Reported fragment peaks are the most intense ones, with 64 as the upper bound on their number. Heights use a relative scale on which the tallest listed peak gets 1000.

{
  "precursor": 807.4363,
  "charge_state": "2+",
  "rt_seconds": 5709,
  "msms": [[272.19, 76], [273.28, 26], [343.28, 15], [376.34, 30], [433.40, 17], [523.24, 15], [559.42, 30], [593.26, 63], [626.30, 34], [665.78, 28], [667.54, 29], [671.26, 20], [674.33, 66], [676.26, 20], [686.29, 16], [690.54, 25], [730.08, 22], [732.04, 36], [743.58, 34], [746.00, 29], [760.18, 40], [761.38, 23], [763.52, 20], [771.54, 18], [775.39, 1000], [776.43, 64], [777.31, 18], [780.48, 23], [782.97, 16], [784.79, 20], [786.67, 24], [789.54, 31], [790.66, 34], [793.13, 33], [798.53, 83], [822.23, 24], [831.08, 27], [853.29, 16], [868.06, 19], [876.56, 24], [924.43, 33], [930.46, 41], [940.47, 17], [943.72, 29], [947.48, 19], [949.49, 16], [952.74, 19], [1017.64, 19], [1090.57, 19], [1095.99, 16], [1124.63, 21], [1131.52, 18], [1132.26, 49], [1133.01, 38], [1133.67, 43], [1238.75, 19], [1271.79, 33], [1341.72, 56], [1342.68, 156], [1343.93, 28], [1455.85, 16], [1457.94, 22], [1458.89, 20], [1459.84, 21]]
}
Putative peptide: (+229.16)-MVVDSSM(+15.99)VSGK(+229.16)
Estimated confidence: probable, 85%
Modified residues: a TMT 6/10/11-plex tag on the N-terminus, oxidation on M7 and a TMT 6/10/11-plex tag on K11; Mass error: +0.6 ppm; Share of listed intensity explained: 8%; Bonds covered: 3 of 10; Species: Paratrimastix pyriformis; Residues the ladder does not order: M1-V3, S5-G10
Peak assignments: 376.34 -> y1 | 559.42 -> b3 | 674.33 -> b4 | 743.58 -> b5-H2O | 798.53 -> parent-H2O 2+

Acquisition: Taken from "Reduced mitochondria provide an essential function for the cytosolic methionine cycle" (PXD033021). The sample analysed here came from Paratrimastix pyriformis. The sample: material: cells; tmt channels: differential centrifugation subcellular fractions (LOPIT). The proteins underwent trypsin digestion. Fragment spectra were generated by CID and measured on Orbitrap Fusion. Expect fragment mass errors of up to 0.5 m/z.